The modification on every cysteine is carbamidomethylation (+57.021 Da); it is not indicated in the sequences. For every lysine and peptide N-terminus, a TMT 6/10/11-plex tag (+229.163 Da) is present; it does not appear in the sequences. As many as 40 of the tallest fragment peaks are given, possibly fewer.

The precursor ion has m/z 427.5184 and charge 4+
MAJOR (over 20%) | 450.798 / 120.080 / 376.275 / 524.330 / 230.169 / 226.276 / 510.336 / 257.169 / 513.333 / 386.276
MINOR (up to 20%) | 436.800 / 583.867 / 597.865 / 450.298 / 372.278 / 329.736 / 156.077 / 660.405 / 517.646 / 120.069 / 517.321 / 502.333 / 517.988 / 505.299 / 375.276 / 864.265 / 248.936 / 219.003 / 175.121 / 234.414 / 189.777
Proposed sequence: AKLEFFHK 0.99
Mods: only the fixed ones; Error: -2.5 ppm; Bond coverage: 6 of 7; Protein: Inhibitor of nuclear factor kappa-B kinase subunit alpha (CHUK, O15111); Protein positions: 478-485; Taxon: Homo sapiens; Measured neutral mass: 1706.044 Da; Residues the ladder does not order: A1-K2
Assigned peaks: imm(F) 120.080, intact tag 230.169, y2(2+) 257.169, b2(2+) 329.736, y1 376.275, b3(2+) 386.276, b4(2+) 450.798, y2 513.333, b5(2+) 524.330, b6(2+) 597.865, y3 660.405

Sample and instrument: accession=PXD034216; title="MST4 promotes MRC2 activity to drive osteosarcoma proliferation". Sample origin: Homo sapiens. Experimental condition: strain: SaOS-2; material: osteosarcoma cells; tmt mix: MST4 overexpression and empty vector control, three replicates each. Digestion of the proteins employed trypsin. Setup: Orbitrap Fusion, HCD.